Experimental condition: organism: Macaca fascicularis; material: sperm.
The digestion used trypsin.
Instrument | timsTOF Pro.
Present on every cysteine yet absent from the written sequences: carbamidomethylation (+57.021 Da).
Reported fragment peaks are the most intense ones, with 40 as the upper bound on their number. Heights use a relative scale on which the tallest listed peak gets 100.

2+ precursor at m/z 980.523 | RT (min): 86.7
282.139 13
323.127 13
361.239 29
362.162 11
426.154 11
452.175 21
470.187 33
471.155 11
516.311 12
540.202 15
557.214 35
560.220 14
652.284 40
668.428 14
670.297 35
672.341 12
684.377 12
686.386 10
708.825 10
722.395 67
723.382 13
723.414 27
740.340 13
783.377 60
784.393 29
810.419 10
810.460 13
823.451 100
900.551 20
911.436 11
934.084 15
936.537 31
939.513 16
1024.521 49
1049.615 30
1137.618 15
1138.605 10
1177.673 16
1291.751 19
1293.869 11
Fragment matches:
| m/z | ion |
|---|---|
| 361.239 | y3 +ITK |
| 722.395 | y6 +PTY |
| 823.451 | y7 +T |
| 936.537 | y8 +L |
| 1049.615 | y9 +L |
| 1177.673 | y10 +Q |
| 810.460 | y14^2+ |
| 470.187 | b4 |
| 557.214 | b5 +S |
| 670.297 | b6 +L |
| 783.377 | b7 +L |
| 911.436 | b8 +Q |
| 1024.521 | b9 +L |
| 1137.618 | b10 +L |
| 516.311 | y9-18^2+ |
| 323.127 | b3-18 |
| 452.175 | b4-18 |
| 652.284 | b6-18 |
Plausible peptides:
1) [-17.0265]-QQTESLLQLLTPTYITK, probability 0.99
Monoisotopic mass: 1959.0565 Da | Cleavages seen: 10 of 16 | Observed mass: 1959.031 Da